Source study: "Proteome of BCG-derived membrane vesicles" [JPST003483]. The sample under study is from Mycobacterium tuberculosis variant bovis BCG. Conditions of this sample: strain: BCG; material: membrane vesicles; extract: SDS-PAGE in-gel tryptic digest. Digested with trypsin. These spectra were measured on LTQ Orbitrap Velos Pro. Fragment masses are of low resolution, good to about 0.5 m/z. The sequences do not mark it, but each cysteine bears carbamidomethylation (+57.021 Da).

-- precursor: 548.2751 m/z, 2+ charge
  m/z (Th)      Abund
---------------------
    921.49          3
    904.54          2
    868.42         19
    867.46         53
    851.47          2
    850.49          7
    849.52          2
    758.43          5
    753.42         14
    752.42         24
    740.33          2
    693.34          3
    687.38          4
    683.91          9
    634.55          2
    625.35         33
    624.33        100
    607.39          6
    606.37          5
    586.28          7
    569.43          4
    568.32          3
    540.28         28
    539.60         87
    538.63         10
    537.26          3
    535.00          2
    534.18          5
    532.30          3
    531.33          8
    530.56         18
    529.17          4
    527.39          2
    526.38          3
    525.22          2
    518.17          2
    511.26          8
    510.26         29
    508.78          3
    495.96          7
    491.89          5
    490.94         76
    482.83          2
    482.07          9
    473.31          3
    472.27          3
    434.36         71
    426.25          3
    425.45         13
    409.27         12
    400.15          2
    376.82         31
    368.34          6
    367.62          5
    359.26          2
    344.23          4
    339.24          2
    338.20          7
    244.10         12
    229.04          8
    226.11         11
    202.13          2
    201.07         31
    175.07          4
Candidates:
1) DIDKNTAYR, 0.99
Modifications: none
Error: +0.0 ppm
Explained intensity: 78%
Protein: ESX-3 secretion system protein EccC3 (eccC3, P9WNA9)
Protein positions: 642-650
Taxon: Mycobacterium tuberculosis
Residues whose order the peaks leave open: none
Peak annotations: y1 (175.07), y2 (338.20), y3 (409.27), y4 (510.26), y5 (624.33), y6 (752.42), y6^2 (376.82), y7 (867.46), y7^2 (434.36), y8^2 (490.94), b2 (229.04), b3 (344.23), b4 (472.27), b5 (586.28), b6 (687.38), b7 (758.43), b8 (921.49), y5-H2O (606.37), y5-NH3 (607.39), y7-H2O (849.52), y7-NH3 (850.49), y7-H2O^2 (425.45), b5-H2O (568.32), b7-H2O (740.33), a2 (201.07), parent-H2O^2 (539.60), y4+i (511.26), y5+i (625.35), y6+i (753.42), y7-NH3+i (851.47), y7+i (868.42)